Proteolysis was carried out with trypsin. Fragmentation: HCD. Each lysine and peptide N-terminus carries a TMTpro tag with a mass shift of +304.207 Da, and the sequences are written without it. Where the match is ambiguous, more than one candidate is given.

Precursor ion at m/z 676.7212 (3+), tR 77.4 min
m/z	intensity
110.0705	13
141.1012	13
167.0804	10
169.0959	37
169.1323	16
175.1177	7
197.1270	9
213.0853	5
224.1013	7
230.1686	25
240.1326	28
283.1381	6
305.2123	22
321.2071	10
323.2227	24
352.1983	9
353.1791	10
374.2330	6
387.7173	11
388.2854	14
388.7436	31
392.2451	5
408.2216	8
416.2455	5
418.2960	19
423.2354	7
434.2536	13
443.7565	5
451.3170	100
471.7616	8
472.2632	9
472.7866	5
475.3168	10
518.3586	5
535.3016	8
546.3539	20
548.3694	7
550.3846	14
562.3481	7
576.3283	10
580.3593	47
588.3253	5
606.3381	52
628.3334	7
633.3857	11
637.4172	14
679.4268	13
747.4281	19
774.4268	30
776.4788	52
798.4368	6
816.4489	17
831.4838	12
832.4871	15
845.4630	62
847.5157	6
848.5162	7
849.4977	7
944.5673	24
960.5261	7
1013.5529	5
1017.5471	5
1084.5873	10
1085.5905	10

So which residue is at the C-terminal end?
K, that is, lysine.

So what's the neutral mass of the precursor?
Evaluating 3 × (m/z − 1.00728) gives 2027.142 Da.

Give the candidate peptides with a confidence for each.
ETAPAAPAAPAPVEK
P(correct): 0.99

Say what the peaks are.
451.3170: y1, 845.4630: b6, 776.4788: y4, 606.3381: b3, 580.3593: y2, 169.0959: int AP, 388.7436: y4++, 774.4268: b5, 240.1326: int APA, 944.5673: y6, 305.2123: tag ion, 747.4281: y13++, 169.1323: int PV-CO, 679.4268: y3, 434.2536: b1, 141.1012: int AP-CO, 1085.5905: b9 isotope, 1084.5873: b9, 197.1270: int PV, 535.3016: b2, 408.2216: int PAAPA, 848.5162: y5 isotope, 562.3481: y2-H2O, 847.5157: y5, 588.3253: b3-H2O, 1013.5529: b8, 472.7866: y6++

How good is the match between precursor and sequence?
Expected m/z 676.7256; deviation -6.4 ppm.

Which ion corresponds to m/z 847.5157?
m/z 847.5157 is labelled y5, which refers to the last 5 residues (APVEK), charge 1+.

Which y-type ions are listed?
y1, y2, y3, y4, y5, y6 and y13.

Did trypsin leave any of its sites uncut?
No missed sites.